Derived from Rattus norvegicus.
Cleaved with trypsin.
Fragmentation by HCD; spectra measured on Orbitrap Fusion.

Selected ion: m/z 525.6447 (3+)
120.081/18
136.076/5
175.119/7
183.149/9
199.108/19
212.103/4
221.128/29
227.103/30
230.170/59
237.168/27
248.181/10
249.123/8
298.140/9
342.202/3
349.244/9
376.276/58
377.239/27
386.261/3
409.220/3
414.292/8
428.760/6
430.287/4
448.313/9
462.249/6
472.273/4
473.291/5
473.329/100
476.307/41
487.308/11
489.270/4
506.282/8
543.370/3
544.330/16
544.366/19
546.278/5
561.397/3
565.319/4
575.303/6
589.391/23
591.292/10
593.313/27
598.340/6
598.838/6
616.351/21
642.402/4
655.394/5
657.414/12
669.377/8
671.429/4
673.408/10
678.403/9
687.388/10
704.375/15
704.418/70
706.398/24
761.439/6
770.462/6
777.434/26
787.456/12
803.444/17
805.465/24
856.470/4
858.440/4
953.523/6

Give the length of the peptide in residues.
The peptide is 10 residues long.

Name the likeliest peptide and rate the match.
1. [TMT6plex]-FVIDTPEAPK[TMT6plex] - 0.99

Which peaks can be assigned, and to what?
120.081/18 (immonium F)
136.076/5 (n/a)
175.119/7 (n/a)
183.149/9 (n/a)
199.108/19 (int. TP)
212.103/4 (n/a)
221.128/29 (n/a)
227.103/30 (int. PE)
230.170/59 (cleaved tag)
237.168/27 (y_2²⁺)
248.181/10 (n/a)
249.123/8 (n/a)
298.140/9 (int. PEA)
342.202/3 (n/a)
349.244/9 (a_1)
376.276/58 (y_1)
377.239/27 (b_1)
386.261/3 (n/a)
409.220/3 (n/a)
414.292/8 (n/a)
428.760/6 (n/a)
430.287/4 (n/a)
448.313/9 (a_2)
462.249/6 (n/a)
472.273/4 (n/a)
473.291/5 (n/a)
473.329/100 (y_2)
476.307/41 (b_2)
487.308/11 (n/a)
489.270/4 (n/a)
506.282/8 (n/a)
543.370/3 (n/a)
544.330/16 (n/a)
544.366/19 (y_3)
546.278/5 (n/a)
561.397/3 (a_3)
565.319/4 (n/a)
575.303/6 (n/a)
589.391/23 (b_3)
591.292/10 (n/a)
593.313/27 (n/a)
598.340/6 (n/a)
598.838/6 (n/a)
616.351/21 (n/a)
642.402/4 (n/a)
655.394/5 (y_4-H2O)
657.414/12 (n/a)
669.377/8 (n/a)
671.429/4 (n/a)
673.408/10 (y_4)
678.403/9 (n/a)
687.388/10 (n/a)
704.375/15 (n/a)
704.418/70 (b_4)
706.398/24 (n/a)
761.439/6 (n/a)
770.462/6 (y_5)
777.434/26 (n/a)
787.456/12 (b_5-H2O)
803.444/17 (n/a)
805.465/24 (b_5)
856.470/4 (n/a)
858.440/4 (n/a)
953.523/6 (n/a)

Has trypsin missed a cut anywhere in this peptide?
No.

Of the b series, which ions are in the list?
b1, b2, b3, b4 and b5.

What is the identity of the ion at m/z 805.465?
What appears at m/z 805.465 is b_5, namely the first 5 residues (FVIDT), charge 1+.

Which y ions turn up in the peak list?
y1, y2, y3, y4 and y5.